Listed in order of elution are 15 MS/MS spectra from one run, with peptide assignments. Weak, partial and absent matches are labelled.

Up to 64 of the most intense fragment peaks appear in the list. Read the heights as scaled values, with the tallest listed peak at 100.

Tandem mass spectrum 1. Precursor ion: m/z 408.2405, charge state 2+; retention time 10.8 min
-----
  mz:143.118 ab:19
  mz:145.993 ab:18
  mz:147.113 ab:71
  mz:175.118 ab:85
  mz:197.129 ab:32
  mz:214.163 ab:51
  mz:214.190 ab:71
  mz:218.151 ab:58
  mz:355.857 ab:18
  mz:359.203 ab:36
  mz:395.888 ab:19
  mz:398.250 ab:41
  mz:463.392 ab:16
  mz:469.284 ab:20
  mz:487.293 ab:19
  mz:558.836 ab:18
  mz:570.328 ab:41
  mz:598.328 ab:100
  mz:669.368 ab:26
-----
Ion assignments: y1 +K = 147.113, y2 +A = 218.151, b4 = 469.284, b5 +E = 598.328, b6 +A = 669.368, internal-QLR = 398.250
Possible identities:
1. AQLREAK - 0.30
2. none of these - 0.70

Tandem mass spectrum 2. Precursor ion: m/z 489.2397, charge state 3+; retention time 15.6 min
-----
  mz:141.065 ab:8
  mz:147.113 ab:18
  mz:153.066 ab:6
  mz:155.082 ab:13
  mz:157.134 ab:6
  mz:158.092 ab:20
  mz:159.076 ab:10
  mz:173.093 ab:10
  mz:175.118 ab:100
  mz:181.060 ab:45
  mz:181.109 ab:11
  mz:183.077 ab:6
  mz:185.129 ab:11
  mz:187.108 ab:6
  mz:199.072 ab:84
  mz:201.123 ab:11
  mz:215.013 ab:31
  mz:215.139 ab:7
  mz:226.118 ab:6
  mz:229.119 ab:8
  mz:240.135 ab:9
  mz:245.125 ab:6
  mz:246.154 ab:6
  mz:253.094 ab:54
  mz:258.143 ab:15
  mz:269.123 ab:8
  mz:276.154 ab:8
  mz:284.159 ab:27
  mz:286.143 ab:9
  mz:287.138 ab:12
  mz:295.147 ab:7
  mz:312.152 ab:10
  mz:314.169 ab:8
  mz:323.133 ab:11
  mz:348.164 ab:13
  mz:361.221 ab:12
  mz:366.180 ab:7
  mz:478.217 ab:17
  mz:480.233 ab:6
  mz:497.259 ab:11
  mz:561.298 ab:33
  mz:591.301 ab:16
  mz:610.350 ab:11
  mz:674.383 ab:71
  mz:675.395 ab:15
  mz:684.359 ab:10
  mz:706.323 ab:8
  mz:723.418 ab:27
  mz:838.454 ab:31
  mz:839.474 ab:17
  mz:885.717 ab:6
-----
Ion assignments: no ion series assigned
Possible identities: no peptide assigned

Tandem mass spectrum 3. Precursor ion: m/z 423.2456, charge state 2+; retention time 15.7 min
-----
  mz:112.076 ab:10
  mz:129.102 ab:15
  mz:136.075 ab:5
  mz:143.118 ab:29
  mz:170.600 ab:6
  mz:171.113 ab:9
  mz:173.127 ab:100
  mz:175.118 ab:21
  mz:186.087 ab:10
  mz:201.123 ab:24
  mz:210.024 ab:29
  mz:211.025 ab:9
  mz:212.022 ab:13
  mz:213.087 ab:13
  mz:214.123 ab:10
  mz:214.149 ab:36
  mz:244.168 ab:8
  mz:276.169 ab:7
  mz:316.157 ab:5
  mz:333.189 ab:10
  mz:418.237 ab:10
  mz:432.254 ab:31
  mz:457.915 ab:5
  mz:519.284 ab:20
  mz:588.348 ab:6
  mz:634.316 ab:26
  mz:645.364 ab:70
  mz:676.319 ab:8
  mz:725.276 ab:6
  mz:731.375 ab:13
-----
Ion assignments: y1 +R = 175.118, y2 +T = 276.169, y4 +AA = 418.237, y6 +LG = 588.348, b2 +VA = 171.113, a2 = 143.118
Possible identities:
1. VASLGAATR - 0.80
2. none of these - 0.20

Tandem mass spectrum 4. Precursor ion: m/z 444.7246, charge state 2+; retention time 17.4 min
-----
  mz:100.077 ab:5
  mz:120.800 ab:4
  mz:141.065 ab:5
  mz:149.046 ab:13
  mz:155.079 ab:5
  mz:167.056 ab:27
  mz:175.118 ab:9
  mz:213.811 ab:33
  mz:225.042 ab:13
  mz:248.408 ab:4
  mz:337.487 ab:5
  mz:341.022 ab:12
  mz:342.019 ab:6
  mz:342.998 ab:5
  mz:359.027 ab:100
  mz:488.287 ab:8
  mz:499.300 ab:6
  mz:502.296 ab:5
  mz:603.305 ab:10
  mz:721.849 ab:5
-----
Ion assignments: y1 +R = 175.118, y4 +AIE = 488.287, y5 +D = 603.305
Possible identities:
1. ADVDAIER - 0.80
2. none of these - 0.20

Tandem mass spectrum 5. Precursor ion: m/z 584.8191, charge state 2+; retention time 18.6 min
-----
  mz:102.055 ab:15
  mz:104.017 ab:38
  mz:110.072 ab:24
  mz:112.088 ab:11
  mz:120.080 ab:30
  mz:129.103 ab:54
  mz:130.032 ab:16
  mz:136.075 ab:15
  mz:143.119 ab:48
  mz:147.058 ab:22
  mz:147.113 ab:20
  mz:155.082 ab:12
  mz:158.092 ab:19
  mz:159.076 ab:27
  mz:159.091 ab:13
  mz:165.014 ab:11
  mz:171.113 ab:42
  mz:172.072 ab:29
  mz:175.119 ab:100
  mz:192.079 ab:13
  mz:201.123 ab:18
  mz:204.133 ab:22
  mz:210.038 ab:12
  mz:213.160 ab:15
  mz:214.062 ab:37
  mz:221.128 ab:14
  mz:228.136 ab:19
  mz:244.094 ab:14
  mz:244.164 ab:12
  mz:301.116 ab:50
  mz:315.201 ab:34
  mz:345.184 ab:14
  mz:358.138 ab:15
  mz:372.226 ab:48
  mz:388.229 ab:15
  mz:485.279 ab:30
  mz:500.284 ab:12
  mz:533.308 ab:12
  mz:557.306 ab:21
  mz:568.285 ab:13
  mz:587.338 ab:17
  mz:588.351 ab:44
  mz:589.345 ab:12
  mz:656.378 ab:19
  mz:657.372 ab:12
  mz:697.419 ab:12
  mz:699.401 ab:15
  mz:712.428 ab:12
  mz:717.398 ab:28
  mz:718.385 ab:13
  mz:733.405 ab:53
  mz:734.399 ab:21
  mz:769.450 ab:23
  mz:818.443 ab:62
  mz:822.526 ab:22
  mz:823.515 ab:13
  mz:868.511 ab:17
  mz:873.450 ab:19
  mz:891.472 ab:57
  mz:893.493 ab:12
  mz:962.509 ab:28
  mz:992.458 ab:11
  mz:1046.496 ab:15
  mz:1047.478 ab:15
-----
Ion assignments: no ion series assigned
Possible identities: unknown

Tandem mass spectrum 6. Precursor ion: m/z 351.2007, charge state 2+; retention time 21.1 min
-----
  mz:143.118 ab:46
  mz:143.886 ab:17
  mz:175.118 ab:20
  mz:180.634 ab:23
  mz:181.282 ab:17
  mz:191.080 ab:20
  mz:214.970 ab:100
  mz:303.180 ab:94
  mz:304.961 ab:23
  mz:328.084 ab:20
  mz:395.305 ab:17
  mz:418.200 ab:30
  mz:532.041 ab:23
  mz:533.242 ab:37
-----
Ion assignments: y1 +R = 175.118, y3 +AG = 303.180, y4 +D = 418.200
Possible identities:
1. ALVDAGR - 0.55
2. none of these - 0.45

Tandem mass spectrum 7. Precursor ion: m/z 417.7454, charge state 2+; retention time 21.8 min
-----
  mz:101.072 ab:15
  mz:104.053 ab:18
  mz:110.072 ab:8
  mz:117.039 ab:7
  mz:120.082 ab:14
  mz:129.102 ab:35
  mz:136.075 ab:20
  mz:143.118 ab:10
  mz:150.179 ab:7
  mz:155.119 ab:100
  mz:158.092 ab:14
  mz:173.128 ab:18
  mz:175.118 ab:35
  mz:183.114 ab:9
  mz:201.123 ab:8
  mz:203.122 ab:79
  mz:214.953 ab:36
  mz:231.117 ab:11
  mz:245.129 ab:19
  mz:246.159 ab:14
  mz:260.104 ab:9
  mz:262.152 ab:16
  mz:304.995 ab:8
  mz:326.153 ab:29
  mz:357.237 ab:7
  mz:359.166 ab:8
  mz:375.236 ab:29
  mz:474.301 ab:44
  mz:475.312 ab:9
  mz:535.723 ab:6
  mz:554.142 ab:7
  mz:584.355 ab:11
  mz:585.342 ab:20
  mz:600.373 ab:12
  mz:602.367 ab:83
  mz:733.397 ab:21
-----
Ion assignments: no ion series assigned
Possible identities: unidentified

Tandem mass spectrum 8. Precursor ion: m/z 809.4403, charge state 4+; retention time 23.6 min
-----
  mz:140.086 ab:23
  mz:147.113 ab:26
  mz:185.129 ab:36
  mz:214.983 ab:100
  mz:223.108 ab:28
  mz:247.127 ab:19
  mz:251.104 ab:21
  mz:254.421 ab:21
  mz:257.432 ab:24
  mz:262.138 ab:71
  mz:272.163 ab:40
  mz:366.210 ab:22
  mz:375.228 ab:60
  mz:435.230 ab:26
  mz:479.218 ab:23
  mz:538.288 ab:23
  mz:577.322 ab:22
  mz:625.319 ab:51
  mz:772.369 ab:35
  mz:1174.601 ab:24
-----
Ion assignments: no ion series assigned
Possible identities: no peptide assigned

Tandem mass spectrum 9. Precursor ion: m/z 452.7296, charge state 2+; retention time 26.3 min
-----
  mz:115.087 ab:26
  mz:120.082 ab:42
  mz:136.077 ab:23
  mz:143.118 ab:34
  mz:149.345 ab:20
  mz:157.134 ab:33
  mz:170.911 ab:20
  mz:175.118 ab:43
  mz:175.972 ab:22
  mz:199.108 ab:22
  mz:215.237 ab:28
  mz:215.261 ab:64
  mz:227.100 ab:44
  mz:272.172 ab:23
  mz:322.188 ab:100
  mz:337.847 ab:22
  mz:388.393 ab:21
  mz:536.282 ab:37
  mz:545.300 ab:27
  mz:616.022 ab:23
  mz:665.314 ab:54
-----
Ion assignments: y1 +R = 175.118, y2 +F = 322.188, y4 +VD = 536.282, y5 +E = 665.314, a2 = 115.087, Imm-F = 120.082
Possible identities:
1. AAPEVDFR - 0.75
2. none of these - 0.25

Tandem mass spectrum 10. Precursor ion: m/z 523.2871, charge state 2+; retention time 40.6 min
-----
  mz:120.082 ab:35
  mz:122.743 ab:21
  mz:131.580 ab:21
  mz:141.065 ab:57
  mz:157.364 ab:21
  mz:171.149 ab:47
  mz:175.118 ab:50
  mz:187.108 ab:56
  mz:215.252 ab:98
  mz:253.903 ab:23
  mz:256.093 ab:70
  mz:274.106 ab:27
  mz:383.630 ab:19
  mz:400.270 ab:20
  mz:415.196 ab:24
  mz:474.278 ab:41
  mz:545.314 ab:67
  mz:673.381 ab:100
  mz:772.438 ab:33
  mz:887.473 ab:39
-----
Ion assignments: no ion series assigned
Possible identities: no peptide assigned

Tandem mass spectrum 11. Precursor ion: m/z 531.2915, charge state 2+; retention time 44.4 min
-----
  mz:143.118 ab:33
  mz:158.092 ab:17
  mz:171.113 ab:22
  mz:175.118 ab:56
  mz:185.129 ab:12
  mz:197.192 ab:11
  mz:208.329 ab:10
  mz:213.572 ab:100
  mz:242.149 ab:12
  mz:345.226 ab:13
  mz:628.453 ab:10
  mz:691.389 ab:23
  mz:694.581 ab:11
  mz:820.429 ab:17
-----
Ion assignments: y1 +R = 175.118, y3 +VA = 345.226, y6 +AQF = 691.389, y7 +E = 820.429, b3 +AGI = 242.149, y1-17 = 158.092
Possible identities:
1. AGIEAQFVAR - 0.85
2. none of these - 0.15
Calculated mass: 1060.5665 Da

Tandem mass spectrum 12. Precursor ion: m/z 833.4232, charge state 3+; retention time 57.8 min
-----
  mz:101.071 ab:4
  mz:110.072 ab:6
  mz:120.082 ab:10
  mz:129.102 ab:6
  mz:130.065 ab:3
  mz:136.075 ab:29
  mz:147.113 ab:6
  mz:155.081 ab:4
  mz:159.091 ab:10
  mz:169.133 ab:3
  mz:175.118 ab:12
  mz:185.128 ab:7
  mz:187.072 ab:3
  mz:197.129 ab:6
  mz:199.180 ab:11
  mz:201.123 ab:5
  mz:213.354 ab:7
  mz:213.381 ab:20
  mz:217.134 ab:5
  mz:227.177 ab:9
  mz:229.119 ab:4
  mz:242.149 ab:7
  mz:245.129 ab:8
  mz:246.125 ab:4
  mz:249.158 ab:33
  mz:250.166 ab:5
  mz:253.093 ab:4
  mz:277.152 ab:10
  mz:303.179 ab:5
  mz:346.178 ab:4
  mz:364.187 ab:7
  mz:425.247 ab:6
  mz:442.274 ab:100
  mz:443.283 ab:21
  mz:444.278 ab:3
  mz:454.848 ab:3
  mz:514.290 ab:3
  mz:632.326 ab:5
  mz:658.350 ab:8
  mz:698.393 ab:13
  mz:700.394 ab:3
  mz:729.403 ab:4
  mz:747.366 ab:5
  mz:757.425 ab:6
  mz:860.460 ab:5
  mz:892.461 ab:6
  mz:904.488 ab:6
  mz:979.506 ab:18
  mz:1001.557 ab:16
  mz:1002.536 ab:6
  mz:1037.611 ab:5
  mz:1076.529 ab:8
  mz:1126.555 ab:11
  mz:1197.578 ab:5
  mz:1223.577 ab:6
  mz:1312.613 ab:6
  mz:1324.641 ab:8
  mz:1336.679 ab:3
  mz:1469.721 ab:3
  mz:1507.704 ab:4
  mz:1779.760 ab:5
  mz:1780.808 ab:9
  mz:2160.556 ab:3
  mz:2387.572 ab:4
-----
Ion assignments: no ion series assigned
Possible identities: not identified

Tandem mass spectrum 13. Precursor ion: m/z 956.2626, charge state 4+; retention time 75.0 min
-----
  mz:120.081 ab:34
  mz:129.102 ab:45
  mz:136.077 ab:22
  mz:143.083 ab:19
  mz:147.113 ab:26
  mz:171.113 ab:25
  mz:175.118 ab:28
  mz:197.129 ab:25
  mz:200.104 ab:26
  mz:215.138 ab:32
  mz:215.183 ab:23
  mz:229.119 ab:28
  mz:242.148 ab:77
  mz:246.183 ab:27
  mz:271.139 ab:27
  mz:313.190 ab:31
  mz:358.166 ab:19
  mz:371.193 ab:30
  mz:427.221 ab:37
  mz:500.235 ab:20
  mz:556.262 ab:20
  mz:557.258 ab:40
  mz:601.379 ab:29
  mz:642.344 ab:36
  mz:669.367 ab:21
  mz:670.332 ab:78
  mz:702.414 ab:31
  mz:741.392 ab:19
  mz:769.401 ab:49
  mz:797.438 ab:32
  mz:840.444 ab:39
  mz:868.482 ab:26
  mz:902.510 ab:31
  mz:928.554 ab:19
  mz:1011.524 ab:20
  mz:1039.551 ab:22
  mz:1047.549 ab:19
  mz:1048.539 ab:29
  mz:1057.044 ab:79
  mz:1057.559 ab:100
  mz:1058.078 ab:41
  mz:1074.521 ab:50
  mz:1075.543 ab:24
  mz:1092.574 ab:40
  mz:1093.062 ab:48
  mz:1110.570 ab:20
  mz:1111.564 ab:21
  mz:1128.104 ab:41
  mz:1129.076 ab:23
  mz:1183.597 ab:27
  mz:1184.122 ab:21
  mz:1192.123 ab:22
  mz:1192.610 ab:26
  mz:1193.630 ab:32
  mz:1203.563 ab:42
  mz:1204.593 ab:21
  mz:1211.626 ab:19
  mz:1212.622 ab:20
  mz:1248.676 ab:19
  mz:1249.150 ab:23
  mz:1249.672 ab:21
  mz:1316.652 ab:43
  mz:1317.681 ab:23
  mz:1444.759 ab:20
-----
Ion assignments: no ion series assigned
Possible identities: no peptide assigned

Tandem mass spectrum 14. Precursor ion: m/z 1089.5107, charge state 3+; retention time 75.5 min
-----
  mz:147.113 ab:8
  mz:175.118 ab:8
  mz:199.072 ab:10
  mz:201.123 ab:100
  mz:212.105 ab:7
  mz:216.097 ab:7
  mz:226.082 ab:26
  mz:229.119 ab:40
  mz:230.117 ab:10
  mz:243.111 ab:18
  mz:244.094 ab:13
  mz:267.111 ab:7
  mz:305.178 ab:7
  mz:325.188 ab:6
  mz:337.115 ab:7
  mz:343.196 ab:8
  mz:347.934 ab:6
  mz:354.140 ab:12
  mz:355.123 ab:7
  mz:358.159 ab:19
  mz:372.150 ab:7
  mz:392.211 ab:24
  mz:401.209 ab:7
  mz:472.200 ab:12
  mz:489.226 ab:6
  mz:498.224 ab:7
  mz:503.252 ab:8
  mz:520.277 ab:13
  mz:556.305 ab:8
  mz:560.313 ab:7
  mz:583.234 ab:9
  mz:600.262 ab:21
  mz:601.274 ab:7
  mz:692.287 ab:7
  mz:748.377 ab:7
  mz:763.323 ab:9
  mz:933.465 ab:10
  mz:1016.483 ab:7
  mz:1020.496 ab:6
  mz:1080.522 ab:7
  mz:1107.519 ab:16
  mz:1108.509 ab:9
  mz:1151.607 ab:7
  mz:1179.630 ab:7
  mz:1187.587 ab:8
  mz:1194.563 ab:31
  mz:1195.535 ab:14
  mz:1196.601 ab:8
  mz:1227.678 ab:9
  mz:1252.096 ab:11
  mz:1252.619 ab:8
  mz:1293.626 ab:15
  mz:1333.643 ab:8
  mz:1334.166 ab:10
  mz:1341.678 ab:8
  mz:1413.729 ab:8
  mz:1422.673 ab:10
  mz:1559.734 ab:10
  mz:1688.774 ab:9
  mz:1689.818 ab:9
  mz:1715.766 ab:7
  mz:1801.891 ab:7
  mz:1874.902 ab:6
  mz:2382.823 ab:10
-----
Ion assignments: no ion series assigned
Possible identities: none found
Seems to contain ions of: DIENQYETQITQIEHEVSSSGQEVQSSAK, charge 3, m/z 1088.84; its peaks: y1 = 147.113, b2 = 229.119, b3 = 358.159, y4 = 392.211, b4 = 472.200, b5 = 600.262, b6 = 763.323, y9 = 933.465, y10 = 1020.496, y12 = 1194.563, y13 = 1293.626, y14 = 1422.673, y15 = 1559.734, y16 = 1688.774

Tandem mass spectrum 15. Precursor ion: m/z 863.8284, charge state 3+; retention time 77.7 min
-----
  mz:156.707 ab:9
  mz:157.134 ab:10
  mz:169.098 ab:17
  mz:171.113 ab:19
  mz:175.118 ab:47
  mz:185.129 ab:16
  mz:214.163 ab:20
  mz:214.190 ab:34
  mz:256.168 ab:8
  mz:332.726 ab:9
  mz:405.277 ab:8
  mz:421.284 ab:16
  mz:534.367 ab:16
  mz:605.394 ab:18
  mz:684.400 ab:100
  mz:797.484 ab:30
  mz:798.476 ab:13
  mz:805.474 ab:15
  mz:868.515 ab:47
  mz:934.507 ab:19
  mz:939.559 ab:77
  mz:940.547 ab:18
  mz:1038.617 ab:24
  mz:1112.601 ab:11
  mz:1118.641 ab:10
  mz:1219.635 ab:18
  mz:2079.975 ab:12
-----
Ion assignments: no ion series assigned
Possible identities: unassigned

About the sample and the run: The sample comes from Mycobacterium tuberculosis. The sample: material: cells; medium: Middlebrook 7H9 with OADC; extract: whole-cell lysate, in-gel trypsin digest. For digestion, trypsin was used. The data come from Q Exactive.